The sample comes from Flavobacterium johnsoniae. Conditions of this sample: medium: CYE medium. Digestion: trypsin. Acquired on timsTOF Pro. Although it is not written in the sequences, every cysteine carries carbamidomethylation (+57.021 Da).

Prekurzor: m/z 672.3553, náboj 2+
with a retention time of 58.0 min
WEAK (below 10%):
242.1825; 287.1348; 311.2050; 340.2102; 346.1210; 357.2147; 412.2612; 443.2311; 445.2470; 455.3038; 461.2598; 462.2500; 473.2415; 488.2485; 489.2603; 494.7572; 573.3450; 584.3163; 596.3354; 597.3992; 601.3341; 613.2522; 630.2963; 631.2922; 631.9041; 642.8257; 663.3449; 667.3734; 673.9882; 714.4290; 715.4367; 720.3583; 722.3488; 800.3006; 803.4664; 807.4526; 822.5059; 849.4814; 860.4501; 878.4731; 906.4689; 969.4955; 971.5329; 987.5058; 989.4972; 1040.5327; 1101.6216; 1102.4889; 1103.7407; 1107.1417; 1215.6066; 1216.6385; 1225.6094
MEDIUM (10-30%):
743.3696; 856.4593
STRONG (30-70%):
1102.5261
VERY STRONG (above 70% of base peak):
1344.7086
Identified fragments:
mz,ion
630.30,y4
743.37,y5 +I
856.46,y6 +I
987.51,y7 +M
1102.53,y8 +D
1215.61,y9 +L
242.18,b2 +KL
357.21,b3 +D
488.25,b4 +M
601.33,b5 +I
714.43,b6 +I
1040.53,b8 +YY
287.13,y2-NH3
613.25,y4-NH3
969.50,y7-H2O
584.32,b5-NH3
860.45,b7-NH3
573.35,a5
663.34,parent-H2O 2+
473.24,internal LDMI
Peptide call: KLDMIIYYER
Confidence: 99%
Modified residues: none
Calculated mass: 1342.6955 Da
Precursor error: +0.4 ppm
Bonds covered: 7 of 9
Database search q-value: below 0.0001
From protein: DNA-directed RNA polymerase subunit beta' (rpoC, A5FIJ4)
Residues: 134-143
Organism: Flavobacterium johnsoniae
Observed mass: 1342.696 Da
Residues whose order the peaks leave open: E9-R10